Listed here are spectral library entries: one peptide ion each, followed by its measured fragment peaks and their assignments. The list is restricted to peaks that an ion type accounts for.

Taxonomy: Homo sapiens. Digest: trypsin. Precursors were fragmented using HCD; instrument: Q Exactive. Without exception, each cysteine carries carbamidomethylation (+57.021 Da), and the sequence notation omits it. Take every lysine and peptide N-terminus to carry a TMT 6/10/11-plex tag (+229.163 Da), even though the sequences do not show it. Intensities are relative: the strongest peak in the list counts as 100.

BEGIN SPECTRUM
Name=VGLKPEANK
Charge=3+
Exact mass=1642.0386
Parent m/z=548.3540
   Product m/z         height            ion
--------------------------------------------
       230.170            100        tag ion
       301.244              9          a(1)+
       329.239              9          b(1)+
       376.276             23          y(1)+
       386.259              7          b(2)+
       428.804              6         b(4)++
       499.347              6          b(3)+
       541.854              4         b(6)++
       542.352              5       p-H2O+++
       561.355              8          y(3)+
       657.909              8         y(8)++
       787.450             24          y(5)+
END SPECTRUM
Match probability: 98%

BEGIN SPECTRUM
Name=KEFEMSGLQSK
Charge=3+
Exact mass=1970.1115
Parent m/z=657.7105
   Product m/z         height            ion
--------------------------------------------
       101.071             10          Imm-Q
       120.081             23          Imm-F
       230.170            100        tag ion
       358.739             14         b(2)++
       376.276             55          y(1)+
       463.308             29          y(2)+
       496.795             26         b(4)++
       562.315             10         b(5)++
       574.342              8      y(3)-NH3+
       591.367             16          y(3)+
       605.831             13         b(6)++
       634.341             20         b(7)++
       761.476              9          y(5)+
       848.504             11          y(6)+
END SPECTRUM
Match probability: 99%

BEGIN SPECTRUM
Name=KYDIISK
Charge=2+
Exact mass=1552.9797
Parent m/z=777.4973
   Product m/z         height            ion
--------------------------------------------
       136.076              7          Imm-Y
       230.171            100        tag ion
       376.277             24          y(1)+
       463.309             25          y(2)+
       587.430             12          b(1)+
       689.477             13          y(4)+
       865.521             27          b(3)+
       978.606              9          b(4)+
END SPECTRUM
Match probability: 99%

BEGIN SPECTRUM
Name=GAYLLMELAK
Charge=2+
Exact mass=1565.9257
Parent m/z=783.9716
   Product m/z         height            ion
--------------------------------------------
       104.053              9          Imm-M
       136.076             14          Imm-Y
       230.171            100        tag ion
       358.230             10          b(2)+
       376.277             51          y(1)+
       447.315             10          y(2)+
       521.294             18          b(3)+
       634.377             22          b(4)+
       747.464             18          b(5)+
       820.479             10          y(5)+
      1007.545             14          b(7)+
END SPECTRUM
Match probability: 99%